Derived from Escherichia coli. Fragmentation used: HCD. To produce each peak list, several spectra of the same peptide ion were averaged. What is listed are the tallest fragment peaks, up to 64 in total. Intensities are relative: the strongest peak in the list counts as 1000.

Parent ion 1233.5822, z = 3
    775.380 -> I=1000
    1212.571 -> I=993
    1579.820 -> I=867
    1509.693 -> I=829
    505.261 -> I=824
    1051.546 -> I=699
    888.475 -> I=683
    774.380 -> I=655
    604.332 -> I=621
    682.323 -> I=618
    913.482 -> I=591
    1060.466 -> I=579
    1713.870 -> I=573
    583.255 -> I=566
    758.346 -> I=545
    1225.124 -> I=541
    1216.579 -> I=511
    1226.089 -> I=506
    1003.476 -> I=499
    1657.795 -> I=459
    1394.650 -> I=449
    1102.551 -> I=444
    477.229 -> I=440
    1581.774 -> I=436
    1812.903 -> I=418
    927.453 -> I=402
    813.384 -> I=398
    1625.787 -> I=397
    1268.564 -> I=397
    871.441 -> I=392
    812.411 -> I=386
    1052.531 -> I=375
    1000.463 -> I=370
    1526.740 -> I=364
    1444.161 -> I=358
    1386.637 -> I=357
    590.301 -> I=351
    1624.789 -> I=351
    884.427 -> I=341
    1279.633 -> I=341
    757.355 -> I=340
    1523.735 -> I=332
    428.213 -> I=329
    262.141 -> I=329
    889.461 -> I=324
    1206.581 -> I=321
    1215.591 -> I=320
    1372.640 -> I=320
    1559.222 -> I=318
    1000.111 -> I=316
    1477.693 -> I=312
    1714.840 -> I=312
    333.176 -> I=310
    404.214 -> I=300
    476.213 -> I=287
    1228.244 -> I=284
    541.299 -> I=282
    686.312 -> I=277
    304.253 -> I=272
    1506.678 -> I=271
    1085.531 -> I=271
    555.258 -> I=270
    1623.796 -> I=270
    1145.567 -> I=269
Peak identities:
262.141,y(2) +DK
333.176,y(3) +A
404.214,y(4) +A
505.261,y(5) +T
604.332,y(6) +V
888.475,y(9) +NAV
1051.546,y(10) +Y
1579.820,y(15)
1000.463,y(19)^2
583.255,b(5)
682.323,b(6) +V
1060.466,b(20)^2
871.441,y(9)-NH3
1085.531,y(21)-H2O^2
555.258,a(5)
Leading candidate: C(pyrocam)DKPVVMVGAMRPSTSM(ox)SADGPFNLYNAVVTAADK [45%] or C(pyrocam)DKPVVMVGAM(ox)RPSTSMSADGPFNLYNAVVTAADK [40%] or C(pyrocam)DKPVVM(ox)VGAMRPSTSMSADGPFNLYNAVVTAADK [5%]